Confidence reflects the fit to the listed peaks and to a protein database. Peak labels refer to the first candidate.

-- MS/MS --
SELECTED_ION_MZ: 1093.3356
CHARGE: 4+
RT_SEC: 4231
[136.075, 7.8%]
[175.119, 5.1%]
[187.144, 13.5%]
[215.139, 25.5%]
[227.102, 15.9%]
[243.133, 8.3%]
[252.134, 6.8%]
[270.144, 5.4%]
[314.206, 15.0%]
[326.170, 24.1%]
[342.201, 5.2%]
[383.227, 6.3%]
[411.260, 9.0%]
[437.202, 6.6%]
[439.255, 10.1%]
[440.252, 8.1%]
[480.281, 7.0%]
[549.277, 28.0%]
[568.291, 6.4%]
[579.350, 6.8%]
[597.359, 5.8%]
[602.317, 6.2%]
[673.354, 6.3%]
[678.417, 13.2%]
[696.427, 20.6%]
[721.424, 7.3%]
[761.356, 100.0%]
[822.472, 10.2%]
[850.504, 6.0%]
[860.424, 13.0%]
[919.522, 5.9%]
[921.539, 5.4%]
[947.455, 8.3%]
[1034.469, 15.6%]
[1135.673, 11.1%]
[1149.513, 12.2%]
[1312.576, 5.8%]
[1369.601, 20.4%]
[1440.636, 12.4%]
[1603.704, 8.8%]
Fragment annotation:
175.119: y1
549.277: y4
761.356: y6
860.424: y7
947.455: y8
1149.513: y10
1312.576: y11
1369.601: y12
1440.636: y13
1603.704: y14
215.139: b2
314.206: b3
411.260: b4
696.427: b7
921.539: b9
1135.673: b11
678.417: b7-H2O
187.144: a2
227.102: EP internal
243.133: LE internal
252.134: PAT-H2O internal
270.144: PAT internal
326.170: PEV internal
342.201: LEV internal
383.227: PATL internal
439.255: VIEP internal
440.252: TLPQ internal
480.281: PATLP internal
602.317: PEVLY internal
673.354: PEVLYA internal
136.075: imm(Y)
Best match: TIVPATLPQLTPTLVSLLEVIEPEVLYAGYDSSVPDSTWR, 0.90
Chemical formula: C201H317N45O63
Precursor error: +3.4 ppm
Intensity explained: 86%
Cleavages seen: 16 of 39
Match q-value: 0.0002
Taxon: Homo sapiens
Stretches of unproven order: T1-I2, A5-L7, P8-Q9, L10-T11, P12-L26, D31-S32, P35-D36, S37-W39

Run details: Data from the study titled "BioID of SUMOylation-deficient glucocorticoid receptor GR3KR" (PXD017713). Species: Homo sapiens. Conditions of this sample: strain: Flp-In 293 T-REx; material: cells; genotype: BirA*-GR3KR SUMOylation-deficient glucocorticoid receptor (K277,293,703R), tetracycline-inducible; treatment: vehicle (ethanol); time: 6 h; extract: Strep-Tactin biotin pull-down. Protease for the digest: trypsin. The instrument in this experiment was LTQ Orbitrap Elite; ions were fragmented by HCD.